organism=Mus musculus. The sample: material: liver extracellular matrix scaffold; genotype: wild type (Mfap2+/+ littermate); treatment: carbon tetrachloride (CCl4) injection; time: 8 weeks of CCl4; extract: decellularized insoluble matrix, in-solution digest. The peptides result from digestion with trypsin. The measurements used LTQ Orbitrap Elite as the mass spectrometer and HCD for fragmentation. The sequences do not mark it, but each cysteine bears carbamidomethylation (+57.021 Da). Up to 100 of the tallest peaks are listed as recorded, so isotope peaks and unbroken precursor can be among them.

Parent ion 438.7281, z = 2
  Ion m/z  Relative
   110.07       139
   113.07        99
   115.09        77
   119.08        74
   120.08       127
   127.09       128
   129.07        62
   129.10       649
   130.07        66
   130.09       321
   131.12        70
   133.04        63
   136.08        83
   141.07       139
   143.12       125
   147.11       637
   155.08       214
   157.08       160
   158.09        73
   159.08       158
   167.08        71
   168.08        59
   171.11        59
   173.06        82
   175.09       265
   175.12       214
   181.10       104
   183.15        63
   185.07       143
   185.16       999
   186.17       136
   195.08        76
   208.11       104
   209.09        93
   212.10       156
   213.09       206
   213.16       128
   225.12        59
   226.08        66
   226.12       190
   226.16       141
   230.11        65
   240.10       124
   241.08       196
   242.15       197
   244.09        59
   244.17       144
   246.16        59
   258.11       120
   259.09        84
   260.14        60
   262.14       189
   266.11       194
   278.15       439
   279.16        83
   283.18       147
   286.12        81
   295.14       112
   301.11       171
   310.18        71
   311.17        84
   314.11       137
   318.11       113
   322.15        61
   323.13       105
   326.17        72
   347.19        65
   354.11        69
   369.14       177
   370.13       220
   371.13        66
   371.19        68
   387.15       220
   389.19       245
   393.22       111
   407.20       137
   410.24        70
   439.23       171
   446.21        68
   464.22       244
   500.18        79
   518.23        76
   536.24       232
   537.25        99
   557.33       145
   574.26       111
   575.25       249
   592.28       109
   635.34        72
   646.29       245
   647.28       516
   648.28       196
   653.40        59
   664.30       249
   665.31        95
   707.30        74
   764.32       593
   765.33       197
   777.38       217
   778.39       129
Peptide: VLQEEMK, 99%
Modified residues: none
Elemental formula: C37H65N9O13S
Theoretical neutral mass: 875.4423 Da
Mass error: -0.7 ppm
Intensity explained: 40%
From protein: Elongation factor-like GTPase 1 (Efl1, Q8C0D5)
Measured neutral mass: 875.442 Da
Residues the ladder does not order: none
Interpreted peaks: 147.11 [y1] | 278.15 [y2] | 407.20 [y3] | 536.24 [y4] | 664.30 [y5] | 777.38 [y6] | 213.16 [b2] | 129.10 [y1-H2O] | 130.09 [y1-NH3] | 260.14 [y2-H2O] | 389.19 [y3-H2O] | 518.23 [y4-H2O] | 646.29 [y5-H2O] | 647.28 [y5-NH3] | 185.16 [a2] | 369.14 [internal QEE-H2O] | 371.19 [internal LQE] | 387.15 [internal QEE] | 186.17 [a2 iso1] | 279.16 [y2 iso1] | 537.25 [y4 iso1] | 648.28 [y5-NH3 iso1] | 665.31 [y5 iso1] | 778.39 [y6 iso1]